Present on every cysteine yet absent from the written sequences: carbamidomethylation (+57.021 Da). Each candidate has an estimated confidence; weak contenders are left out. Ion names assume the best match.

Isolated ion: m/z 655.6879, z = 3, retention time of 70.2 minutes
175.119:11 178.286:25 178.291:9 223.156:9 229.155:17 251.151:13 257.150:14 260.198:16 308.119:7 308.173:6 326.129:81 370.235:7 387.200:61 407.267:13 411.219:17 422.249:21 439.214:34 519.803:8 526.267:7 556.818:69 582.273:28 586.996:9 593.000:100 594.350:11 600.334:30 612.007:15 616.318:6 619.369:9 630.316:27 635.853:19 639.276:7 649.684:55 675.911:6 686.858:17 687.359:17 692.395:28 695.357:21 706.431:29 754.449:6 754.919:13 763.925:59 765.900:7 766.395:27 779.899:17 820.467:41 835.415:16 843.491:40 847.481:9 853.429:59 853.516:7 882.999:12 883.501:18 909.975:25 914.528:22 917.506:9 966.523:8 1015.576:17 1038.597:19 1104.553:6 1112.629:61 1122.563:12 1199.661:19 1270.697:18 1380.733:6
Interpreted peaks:
260.198  y2
407.267  y3
706.431  y5
843.491  y6
422.249  y6²⁺
914.528  y7
1015.576  y8
1112.629  y9
556.818  y9²⁺
1199.661  y10
600.334  y10²⁺
1270.697  y11
635.853  y11²⁺
692.395  y12²⁺
763.925  y13²⁺
820.467  y14²⁺
593.000  y15³⁺
917.506  y16²⁺
612.007  y16³⁺
326.129  b3
439.214  b4
582.273  b5
695.357  b6
766.395  b7
853.429  b8
526.267  b10²⁺
1122.563  b11
630.316  b12²⁺
686.858  b13²⁺
779.899  b14²⁺
909.975  b16²⁺
754.919  y13-H2O²⁺
308.119  b3-H2O
835.415  b8-H2O
1104.553  b11-H2O
411.219  a4
649.684  precursor-H2O³⁺
223.156  internal HI-CO
229.155  internal IE(me)-CO
251.151  internal HI
257.150  internal IE(me)
308.173  internal GHI
370.235  internal IE(me)L
687.359  b13²⁺ iso1
Candidates, best first:
1. MGHIE(me)LASPTAHIWFLK (confidence 90%)
Modifications: methylation on E5
Chemical formula: C93H141N23O22S
Mass error: +3.9 ppm
Matched intensity: 82%
Bond coverage: 16 of 16
Neutral mass: 1964.042 Da
Order not shown by the fragments: none

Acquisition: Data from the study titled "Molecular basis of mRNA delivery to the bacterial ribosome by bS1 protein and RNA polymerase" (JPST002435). Material from Escherichia coli was analysed. Recorded for this sample: fraction: peptide SEC fraction 9. Protease for the digest: trypsin. Spectra from Orbitrap Fusion Lumos, fragmentation method HCD.